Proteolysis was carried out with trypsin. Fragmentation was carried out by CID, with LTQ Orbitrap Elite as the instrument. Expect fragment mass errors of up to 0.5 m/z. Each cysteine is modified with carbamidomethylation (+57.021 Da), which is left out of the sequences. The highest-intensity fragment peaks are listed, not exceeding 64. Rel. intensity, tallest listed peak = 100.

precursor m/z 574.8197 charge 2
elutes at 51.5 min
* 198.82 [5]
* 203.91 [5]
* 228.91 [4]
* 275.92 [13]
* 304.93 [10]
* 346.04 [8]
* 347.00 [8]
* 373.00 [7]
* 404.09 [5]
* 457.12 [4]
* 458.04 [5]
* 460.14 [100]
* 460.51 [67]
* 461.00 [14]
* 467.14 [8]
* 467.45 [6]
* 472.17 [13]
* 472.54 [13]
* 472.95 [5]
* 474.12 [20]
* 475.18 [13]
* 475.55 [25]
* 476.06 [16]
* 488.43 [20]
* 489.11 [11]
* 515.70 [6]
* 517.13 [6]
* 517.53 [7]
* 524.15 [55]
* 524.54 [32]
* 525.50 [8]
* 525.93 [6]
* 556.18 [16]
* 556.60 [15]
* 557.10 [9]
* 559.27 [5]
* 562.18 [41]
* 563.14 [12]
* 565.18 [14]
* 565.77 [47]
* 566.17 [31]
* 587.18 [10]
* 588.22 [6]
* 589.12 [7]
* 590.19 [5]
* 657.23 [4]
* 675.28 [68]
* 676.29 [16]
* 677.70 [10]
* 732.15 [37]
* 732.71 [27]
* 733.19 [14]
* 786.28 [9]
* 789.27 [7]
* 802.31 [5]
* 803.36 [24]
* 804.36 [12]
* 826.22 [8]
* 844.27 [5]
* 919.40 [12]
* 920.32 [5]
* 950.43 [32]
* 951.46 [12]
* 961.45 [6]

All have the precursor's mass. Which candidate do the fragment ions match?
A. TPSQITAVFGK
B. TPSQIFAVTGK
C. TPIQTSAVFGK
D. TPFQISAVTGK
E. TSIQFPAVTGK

TPFQISAVTGK (D).

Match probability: 0.99
Peak identities: 203.91 is y2 | 346.04 is b3 | 404.09 is y4 | 474.12 is b4 | 475.18 is y5 | 524.15 is y10++ | 559.27 is a5 | 562.18 is y6 | 563.14 is y6 M+1 | 565.77 is precursor-H2O++ | 587.18 is b5 | 675.28 is y7 | 676.29 is y7 M+1 | 803.36 is y8 | 804.36 is y8 M+1 | 844.27 is b8 | 950.43 is y9 | 951.46 is y9 M+1